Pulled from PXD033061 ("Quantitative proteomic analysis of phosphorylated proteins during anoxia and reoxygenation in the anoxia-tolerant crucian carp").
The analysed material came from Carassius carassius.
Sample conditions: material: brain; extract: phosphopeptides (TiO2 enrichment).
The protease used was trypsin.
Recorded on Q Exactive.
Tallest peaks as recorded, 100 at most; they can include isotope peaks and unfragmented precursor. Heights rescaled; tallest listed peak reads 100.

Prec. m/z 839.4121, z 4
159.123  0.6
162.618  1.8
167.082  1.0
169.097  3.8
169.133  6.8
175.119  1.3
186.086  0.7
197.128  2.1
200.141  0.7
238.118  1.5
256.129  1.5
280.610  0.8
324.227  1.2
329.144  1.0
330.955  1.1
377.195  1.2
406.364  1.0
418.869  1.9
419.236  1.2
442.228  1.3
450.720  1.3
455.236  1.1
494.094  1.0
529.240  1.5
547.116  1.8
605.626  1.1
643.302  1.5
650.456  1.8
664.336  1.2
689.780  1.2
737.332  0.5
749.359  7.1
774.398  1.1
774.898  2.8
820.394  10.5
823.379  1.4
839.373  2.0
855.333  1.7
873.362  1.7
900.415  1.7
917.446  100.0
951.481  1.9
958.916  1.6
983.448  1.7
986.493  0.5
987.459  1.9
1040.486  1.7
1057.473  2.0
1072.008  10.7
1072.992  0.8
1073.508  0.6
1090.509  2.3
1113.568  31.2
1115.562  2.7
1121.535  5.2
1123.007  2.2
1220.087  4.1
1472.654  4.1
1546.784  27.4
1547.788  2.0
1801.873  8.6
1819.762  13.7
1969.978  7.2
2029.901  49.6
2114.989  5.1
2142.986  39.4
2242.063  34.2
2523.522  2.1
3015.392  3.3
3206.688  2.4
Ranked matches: {"AAADLM(ox)AYC(cam)DAHIREDPLIVPVPASENPFR": "90%"}
Modified residues: oxidation on M6 and carbamidomethylation on C9
Theoretical neutral mass: 3353.6173 Da
Matched intensity: 75%
Backbone bonds with an ion: 12 of 29
Neutral mass: 3353.619 Da
Annotated peaks:
175.119  y1
419.236  y3
749.359  y6
820.394  y7
917.446  y8
1113.568  y10
329.144  b4
442.228  b5
1819.762  b16
958.916  b17^2
2029.901  b18
2142.986  b19
1072.008  b19^2
2242.063  b20
1121.535  b20^2
900.415  y8-17
450.720  y8-17^2
3015.392  b28-18
2114.989  a19
169.097  int PA
169.133  int VP-28
197.128  int VP
238.118  int PAS-18
256.129  int PAS
324.227  int PLI